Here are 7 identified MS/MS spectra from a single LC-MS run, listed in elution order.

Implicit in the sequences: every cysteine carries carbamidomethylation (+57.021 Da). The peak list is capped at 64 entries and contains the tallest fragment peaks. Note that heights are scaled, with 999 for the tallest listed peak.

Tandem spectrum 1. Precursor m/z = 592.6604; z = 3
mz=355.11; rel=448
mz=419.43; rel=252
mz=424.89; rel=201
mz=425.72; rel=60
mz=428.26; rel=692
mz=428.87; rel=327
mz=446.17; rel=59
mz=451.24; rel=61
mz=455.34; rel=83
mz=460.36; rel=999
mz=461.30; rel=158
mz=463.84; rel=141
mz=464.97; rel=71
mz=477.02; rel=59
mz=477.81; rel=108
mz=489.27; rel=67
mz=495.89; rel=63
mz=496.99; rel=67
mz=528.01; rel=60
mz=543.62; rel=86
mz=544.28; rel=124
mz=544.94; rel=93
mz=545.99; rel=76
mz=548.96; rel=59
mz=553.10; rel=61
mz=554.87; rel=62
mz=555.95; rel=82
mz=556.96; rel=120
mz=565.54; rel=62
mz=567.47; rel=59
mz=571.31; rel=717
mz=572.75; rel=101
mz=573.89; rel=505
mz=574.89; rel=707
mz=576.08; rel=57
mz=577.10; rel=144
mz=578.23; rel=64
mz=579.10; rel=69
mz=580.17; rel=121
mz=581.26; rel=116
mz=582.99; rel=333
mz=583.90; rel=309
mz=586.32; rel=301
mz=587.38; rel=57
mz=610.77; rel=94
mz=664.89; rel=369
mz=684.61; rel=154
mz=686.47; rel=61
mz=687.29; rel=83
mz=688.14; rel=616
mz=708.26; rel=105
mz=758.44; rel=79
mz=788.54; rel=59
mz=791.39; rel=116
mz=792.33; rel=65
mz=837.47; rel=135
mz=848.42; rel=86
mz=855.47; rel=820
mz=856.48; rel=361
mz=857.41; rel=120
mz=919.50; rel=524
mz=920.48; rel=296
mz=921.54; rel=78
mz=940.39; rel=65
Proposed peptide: KPAPAPASGAAPATPAATAR with an M+2 precursor (probable, 90%)
Mods: none
Annotation:
- 489.27: y5
- 586.32: y6
- 687.29: y7
- 758.44: y8
- 855.47: y9
- 428.26: y9^2+
- 463.84: y10^2+
- 528.01: y12^2+
- 571.31: y13^2+
- 848.42: b10
- 424.89: b10^2+
- 919.50: b11
- 460.36: b11^2+
- 837.47: y9-H2O
- 791.39: b19-H2O^2+
- 544.28: b13^2+ or b6-H2O
- 587.38: y6 M+1
- 856.48: y9 M+1
- 920.48: b11 M+1

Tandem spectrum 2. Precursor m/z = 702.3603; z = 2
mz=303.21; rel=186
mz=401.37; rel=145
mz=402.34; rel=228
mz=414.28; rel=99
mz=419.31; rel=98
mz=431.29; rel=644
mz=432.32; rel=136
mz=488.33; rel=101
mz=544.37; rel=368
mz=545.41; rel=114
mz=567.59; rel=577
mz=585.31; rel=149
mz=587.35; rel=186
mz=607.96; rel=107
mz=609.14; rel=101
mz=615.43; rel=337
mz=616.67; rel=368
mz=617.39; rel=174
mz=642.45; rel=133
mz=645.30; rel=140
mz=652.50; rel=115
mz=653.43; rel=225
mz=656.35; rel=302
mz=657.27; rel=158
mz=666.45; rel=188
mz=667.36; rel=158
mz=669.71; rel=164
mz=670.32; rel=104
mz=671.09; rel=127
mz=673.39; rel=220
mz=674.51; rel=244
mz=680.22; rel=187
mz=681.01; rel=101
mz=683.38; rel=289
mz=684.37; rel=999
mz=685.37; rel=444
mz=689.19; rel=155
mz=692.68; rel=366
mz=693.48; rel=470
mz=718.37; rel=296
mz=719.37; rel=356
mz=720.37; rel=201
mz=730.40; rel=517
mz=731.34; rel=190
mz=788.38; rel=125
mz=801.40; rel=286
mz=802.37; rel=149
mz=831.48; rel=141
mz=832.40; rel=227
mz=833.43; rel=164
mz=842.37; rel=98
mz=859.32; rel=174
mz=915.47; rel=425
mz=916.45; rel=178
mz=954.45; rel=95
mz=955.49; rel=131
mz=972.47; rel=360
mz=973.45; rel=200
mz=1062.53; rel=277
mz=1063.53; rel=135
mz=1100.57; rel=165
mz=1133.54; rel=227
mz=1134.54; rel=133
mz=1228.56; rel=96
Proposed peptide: GLVAM[Oxidation]NADALQQR with an M+1 precursor (secure, 99%)
Mods: oxidation on M5
Annotation:
- 303.21: y2
- 431.29: y3
- 544.37: y4
- 615.43: y5
- 730.40: y6
- 801.40: y7
- 401.37: y7^2+
- 915.47: y8
- 1062.53: y9
- 1133.54: y10
- 567.59: y10^2+
- 616.67: y11^2+
- 488.33: b5
- 673.39: b7
- 788.38: b8
- 859.32: b9
- 972.47: b10
- 1100.57: b11
- 1228.56: b12
- 414.28: y3-NH3
- 585.31: b6-NH3
- 656.35: b7-NH3
- 842.37: b9-NH3
- 954.45: b10-H2O
- 955.49: b10-NH3
- 692.68: prec-H2O^2+
- 432.32: y3 M+1
- 545.41: y4 M+1
- 657.27: b7-NH3 M+1
- 731.34: y6 M+1
- 802.37: y7 M+1
- 916.45: y8 M+1
- 973.45: b10 M+1
- 1063.53: y9 M+1
- 1134.54: y10 M+1

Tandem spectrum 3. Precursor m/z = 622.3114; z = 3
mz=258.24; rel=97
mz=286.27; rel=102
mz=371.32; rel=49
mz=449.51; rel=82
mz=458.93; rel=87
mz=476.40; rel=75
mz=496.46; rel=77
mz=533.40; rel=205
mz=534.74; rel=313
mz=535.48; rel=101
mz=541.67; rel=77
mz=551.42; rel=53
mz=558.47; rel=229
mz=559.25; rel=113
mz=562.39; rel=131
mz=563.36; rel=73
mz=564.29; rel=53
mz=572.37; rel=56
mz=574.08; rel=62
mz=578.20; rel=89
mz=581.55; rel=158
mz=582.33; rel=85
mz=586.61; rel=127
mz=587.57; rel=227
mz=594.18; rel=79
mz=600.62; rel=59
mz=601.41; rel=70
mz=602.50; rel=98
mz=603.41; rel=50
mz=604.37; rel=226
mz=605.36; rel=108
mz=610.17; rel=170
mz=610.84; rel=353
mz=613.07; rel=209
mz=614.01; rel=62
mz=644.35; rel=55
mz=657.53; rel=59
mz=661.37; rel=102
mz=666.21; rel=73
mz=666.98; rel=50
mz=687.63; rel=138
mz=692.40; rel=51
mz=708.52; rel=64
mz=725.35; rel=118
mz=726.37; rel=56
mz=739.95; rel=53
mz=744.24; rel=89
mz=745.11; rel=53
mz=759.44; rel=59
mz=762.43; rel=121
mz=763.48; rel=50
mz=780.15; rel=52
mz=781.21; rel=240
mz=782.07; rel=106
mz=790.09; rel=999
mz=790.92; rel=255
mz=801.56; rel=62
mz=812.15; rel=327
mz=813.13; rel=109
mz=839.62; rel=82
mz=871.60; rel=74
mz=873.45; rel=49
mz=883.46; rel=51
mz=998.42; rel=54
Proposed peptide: WVYKDPQGQTQGPFGR with an M+1 precursor (secure, 99%)
Mods: none
Annotation:
- 476.40: y4
- 533.40: y5
- 661.37: y6
- 762.43: y7
- 708.52: y13^2+
- 790.09: y14^2+
- 839.62: y15^2+
- 286.27: b2
- 692.40: b5
- 602.50: b10^2+
- 258.24: a2
- 763.48: y7 M+1

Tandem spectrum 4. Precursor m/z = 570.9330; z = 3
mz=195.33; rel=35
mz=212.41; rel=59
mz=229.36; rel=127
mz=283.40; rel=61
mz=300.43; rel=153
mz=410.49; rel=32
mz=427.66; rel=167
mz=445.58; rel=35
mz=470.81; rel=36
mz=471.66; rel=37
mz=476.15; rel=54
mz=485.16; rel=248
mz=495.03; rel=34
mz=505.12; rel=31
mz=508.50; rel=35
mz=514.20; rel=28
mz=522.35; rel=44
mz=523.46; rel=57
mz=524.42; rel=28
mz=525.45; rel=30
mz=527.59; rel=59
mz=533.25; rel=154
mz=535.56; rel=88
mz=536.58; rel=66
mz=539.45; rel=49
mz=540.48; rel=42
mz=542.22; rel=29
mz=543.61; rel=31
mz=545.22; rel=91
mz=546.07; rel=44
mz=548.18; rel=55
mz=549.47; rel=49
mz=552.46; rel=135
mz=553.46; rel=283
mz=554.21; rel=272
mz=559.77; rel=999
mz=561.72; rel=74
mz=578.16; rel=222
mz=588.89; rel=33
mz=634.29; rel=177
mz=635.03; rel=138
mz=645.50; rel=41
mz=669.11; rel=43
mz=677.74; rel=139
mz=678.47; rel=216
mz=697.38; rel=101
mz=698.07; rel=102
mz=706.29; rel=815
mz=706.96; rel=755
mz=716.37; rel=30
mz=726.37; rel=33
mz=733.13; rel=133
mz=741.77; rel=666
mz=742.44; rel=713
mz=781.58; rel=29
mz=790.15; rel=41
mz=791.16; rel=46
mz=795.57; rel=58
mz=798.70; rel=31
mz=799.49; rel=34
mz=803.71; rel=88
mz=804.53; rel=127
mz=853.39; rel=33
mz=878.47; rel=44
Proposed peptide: NNAGSLWN[Deamidated]HAHFWR (probable, 95%)
Mods: deamidation on N8
Annotation:
- 716.37: y5
- 853.39: y6
- 485.16: y7^2+
- 578.16: y8^2+
- 634.29: y9^2+
- 677.74: y10^2+
- 706.29: y11^2+
- 741.77: y12^2+
- 533.25: y13^3+
- 697.38: y11-H2O^2+

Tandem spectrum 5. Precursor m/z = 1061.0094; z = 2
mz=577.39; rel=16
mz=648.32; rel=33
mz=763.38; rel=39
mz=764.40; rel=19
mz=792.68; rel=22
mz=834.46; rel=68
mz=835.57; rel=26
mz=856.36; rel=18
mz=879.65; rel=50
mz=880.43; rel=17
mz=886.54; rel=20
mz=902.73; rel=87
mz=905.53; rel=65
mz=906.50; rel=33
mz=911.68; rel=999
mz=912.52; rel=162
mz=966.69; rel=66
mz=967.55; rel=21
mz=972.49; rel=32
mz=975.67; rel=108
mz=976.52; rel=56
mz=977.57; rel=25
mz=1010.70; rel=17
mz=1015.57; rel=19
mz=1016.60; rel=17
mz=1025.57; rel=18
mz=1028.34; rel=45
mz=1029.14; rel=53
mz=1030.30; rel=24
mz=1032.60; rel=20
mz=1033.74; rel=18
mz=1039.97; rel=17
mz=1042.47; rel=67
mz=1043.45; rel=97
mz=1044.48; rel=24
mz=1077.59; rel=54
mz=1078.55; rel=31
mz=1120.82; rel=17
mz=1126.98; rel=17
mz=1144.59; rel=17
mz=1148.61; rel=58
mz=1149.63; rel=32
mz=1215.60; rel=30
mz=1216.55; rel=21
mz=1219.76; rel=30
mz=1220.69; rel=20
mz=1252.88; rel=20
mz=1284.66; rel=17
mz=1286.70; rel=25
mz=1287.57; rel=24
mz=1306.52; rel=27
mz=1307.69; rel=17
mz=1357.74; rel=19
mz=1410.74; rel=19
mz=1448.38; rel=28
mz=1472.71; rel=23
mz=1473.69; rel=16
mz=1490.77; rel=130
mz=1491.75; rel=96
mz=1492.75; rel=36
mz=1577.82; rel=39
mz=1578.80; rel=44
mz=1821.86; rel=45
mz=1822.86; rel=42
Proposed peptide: VAQPM[Oxidation]SPSSAATAAADASMLAR with an M+1 precursor (secure, 98%)
Mods: oxidation on M5
Annotation:
- 577.39: y5
- 648.32: y6
- 763.38: y7
- 834.46: y8
- 905.53: y9
- 976.52: y10
- 1077.59: y11
- 1148.61: y12
- 1219.76: y13
- 1490.77: y16
- 1577.82: y17
- 1821.86: y19
- 911.68: y19^2+
- 975.67: y20^2+
- 972.49: b10
- 1043.45: b11
- 1144.59: b12
- 1215.60: b13
- 1286.70: b14
- 1357.74: b15
- 902.73: y19-H2O^2+
- 764.40: y7 M+1
- 835.57: y8 M+1
- 906.50: y9 M+1
- 977.57: y10 M+1
- 1044.48: b11 M+1
- 1078.55: y11 M+1
- 1149.63: y12 M+1
- 1216.55: b13 M+1
- 1220.69: y13 M+1
- 1287.57: b14 M+1
- 1491.75: y16 M+1
- 1578.80: y17 M+1
- 1822.86: y19 M+1

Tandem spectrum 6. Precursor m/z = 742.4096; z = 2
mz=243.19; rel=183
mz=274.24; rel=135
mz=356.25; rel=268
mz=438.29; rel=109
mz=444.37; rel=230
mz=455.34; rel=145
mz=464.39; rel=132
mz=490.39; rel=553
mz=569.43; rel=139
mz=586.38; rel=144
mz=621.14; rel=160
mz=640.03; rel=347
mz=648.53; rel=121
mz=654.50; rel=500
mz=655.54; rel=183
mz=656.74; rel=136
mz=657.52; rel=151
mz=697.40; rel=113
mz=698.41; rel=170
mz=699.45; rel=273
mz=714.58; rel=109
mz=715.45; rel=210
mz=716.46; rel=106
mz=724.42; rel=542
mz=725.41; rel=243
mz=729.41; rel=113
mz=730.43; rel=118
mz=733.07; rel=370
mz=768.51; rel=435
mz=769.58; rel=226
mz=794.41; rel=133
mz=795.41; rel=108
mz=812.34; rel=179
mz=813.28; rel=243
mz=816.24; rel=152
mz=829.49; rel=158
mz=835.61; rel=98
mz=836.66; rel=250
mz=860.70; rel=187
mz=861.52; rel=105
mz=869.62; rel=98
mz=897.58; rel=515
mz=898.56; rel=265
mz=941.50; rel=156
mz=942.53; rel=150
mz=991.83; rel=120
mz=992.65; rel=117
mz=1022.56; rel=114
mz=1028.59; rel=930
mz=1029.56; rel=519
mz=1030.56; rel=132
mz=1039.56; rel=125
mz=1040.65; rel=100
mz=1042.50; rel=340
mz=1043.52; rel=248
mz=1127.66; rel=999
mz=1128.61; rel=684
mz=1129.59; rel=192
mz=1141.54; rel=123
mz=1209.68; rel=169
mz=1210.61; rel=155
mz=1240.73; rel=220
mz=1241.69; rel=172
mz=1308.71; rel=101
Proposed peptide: NGAIVMENPIGIVR with an M+1 precursor (secure, 99%)
Mods: none
Annotation:
- 274.24: y2
- 444.37: y4
- 654.50: y6
- 768.51: y7
- 897.58: y8
- 1028.59: y9
- 1127.66: y10
- 1240.73: y11
- 621.14: y11^2+
- 243.19: b3
- 356.25: b4
- 455.34: b5
- 586.38: b6
- 715.45: b7
- 829.49: b8
- 1039.56: b10
- 1209.68: b12
- 1308.71: b13
- 438.29: b5-NH3
- 697.40: b7-H2O
- 698.41: b7-NH3
- 812.34: b8-NH3
- 1022.56: b10-NH3
- 733.07: prec-H2O^2+
- 655.54: y6 M+1
- 716.46: b7 M+1
- 769.58: y7 M+1
- 898.56: y8 M+1
- 1029.56: y9 M+1
- 1040.65: b10 M+1
- 1128.61: y10 M+1
- 1210.61: b12 M+1
- 1241.69: y11 M+1

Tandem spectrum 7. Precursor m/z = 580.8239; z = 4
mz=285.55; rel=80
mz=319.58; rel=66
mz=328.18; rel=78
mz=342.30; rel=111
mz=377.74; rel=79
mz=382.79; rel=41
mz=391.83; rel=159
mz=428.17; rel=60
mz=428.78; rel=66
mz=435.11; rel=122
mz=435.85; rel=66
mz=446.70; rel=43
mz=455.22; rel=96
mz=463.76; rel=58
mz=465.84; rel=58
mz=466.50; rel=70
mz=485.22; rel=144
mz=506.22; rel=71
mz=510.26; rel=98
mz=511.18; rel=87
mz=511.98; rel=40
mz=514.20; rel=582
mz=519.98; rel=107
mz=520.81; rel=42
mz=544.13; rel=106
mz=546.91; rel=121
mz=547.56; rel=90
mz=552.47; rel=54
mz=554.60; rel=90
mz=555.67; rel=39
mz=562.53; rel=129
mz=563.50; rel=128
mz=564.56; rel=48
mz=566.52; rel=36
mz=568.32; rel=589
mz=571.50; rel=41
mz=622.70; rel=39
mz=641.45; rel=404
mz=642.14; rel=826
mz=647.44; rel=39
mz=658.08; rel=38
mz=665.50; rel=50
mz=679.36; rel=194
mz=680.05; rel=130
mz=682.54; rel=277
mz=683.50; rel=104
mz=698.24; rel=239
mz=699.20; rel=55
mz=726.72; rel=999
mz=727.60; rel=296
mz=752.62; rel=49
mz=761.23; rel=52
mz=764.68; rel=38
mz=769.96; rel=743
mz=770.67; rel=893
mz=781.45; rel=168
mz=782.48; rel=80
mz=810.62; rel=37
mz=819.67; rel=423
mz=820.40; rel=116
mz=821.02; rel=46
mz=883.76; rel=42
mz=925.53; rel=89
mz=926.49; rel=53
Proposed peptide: FHGLVQVSGLFDQLQHLKPR with an M+1 precursor (secure, 98%)
Mods: none
Annotation:
- 641.45: y10^2+
- 698.24: y11^2+
- 726.72: y12^2+
- 769.96: y13^2+
- 819.67: y14^2+
- 546.91: y14^3+
- 883.76: y15^2+
- 679.36: y18^3+
- 342.30: b3
- 455.22: b4
- 554.60: b5
- 682.54: b6
- 781.45: b7
- 435.11: b8^2+
- 925.53: b9
- 519.98: b10^2+
- 665.50: b6-NH3
- 555.67: b5 M+1
- 683.50: b6 M+1
- 782.48: b7 M+1
- 926.49: b9 M+1

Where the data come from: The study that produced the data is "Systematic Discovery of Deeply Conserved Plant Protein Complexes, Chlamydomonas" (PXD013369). Origin (species): Chlamydomonas reinhardtii. Experimental condition: run type: fraction series; material: whole cells; fraction: 50. Proteolysis: trypsin. The fragments were produced by CID. Expect fragment mass errors of up to 0.5 m/z.